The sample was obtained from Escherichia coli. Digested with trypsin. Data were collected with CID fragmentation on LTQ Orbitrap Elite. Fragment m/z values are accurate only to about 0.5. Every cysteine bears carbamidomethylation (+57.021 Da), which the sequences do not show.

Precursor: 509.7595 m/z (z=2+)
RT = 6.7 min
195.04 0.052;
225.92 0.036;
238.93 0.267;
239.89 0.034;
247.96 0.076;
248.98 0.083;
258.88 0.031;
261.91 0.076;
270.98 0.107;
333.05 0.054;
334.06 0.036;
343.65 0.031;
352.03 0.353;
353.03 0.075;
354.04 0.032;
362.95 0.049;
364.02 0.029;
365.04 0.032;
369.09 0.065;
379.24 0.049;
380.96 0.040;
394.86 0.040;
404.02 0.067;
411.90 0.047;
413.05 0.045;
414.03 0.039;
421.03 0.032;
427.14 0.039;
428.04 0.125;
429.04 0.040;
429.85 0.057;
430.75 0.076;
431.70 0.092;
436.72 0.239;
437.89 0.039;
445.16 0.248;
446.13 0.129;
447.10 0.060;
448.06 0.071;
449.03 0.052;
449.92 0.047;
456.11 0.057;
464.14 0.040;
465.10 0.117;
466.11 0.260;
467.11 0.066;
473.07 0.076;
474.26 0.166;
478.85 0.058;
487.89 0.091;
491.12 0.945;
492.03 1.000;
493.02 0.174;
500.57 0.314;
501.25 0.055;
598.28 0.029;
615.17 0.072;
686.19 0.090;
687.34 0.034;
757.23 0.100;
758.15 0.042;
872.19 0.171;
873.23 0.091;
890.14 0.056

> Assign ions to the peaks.
m/z 261.91: y2
m/z 333.05: y3
m/z 270.98: y5++
m/z 421.03: b3
m/z 615.17: b5
m/z 686.19: b6
m/z 757.23: b7
m/z 872.19: b8
m/z 436.72: b8++
m/z 500.57: precursor-H2O++
m/z 687.34: b6 13C
m/z 758.15: b7 13C
m/z 873.23: b8 13C

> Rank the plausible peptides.
  TYRGHAADK (99%)

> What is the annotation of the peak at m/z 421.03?
Peak at m/z 421.03, assigned b3: the first 3 residues (TYR), charge 1+.

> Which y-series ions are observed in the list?
y2, y3 and y5.

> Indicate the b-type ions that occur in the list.
b3, b5, b6, b7 and b8.

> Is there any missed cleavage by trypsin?
1; cleavage was missed after R3.